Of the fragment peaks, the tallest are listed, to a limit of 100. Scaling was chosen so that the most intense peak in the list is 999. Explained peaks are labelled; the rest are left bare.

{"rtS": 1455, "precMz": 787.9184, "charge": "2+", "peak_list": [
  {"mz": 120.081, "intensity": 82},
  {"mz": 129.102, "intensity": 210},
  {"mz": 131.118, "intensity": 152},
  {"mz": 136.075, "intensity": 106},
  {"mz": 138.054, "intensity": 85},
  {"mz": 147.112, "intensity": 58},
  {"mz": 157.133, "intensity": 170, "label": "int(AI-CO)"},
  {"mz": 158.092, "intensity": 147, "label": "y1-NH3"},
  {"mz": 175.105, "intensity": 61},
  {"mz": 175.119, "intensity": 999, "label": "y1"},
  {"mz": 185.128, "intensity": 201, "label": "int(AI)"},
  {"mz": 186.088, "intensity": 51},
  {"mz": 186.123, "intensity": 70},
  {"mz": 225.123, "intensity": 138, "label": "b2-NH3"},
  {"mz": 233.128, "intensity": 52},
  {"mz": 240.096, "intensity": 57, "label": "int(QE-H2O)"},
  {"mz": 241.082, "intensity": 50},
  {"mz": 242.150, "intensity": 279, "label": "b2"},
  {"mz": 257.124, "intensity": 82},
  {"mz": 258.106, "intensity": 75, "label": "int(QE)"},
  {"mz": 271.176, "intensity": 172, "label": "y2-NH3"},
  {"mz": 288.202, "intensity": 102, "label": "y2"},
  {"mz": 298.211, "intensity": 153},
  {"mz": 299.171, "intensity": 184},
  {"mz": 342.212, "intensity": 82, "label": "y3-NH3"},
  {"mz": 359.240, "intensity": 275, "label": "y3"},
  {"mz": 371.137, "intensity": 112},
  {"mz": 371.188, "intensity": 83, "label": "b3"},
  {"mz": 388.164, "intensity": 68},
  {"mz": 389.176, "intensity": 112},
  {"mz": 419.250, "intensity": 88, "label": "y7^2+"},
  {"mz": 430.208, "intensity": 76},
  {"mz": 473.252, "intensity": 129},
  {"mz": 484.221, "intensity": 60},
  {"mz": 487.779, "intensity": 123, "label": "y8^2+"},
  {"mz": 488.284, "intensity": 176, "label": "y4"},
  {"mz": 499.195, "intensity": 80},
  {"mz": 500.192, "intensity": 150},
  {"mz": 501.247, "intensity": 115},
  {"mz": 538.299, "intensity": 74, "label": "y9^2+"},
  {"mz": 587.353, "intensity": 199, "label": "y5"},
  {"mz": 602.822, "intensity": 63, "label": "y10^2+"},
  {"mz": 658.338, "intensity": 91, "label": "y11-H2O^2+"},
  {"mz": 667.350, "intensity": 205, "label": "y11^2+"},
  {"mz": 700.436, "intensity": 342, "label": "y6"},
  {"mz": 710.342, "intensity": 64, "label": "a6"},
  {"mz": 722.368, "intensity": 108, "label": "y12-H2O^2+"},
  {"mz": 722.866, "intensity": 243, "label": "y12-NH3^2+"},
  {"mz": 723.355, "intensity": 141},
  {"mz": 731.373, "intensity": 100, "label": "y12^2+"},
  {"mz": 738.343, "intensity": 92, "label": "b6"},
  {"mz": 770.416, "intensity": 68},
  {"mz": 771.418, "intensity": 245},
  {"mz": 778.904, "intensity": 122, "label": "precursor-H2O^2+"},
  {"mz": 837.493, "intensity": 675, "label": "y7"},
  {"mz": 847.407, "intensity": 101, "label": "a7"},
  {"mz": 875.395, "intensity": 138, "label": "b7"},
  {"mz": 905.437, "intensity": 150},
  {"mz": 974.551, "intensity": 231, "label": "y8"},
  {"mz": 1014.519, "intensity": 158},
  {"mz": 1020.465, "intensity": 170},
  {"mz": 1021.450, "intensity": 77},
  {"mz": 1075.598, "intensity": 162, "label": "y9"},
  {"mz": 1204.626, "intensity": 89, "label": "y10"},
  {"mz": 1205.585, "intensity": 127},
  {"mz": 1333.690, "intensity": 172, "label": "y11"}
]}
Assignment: IQEETHHLVEAIR
Posterior probability: 0.99
PTMs: none
Error: +0.6 ppm
Cleavages seen: 12 of 12
Protein: Cytochrome P450 2J5 (Cyp2j5, O54749)
Residues: 159-171
Organism: Mus musculus
Precursor neutral mass: 1573.822 Da
Order taken from the database: none

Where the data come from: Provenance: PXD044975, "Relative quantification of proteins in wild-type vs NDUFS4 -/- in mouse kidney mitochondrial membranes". The biological material was derived from Mus musculus. Experimental condition: material: kidney mitochondrial membranes; genotype: wild type; health: healthy; time: age 4-5 weeks. Digestion: trypsin. The spectra come from Q Exactive HF, and fragmentation was by HCD.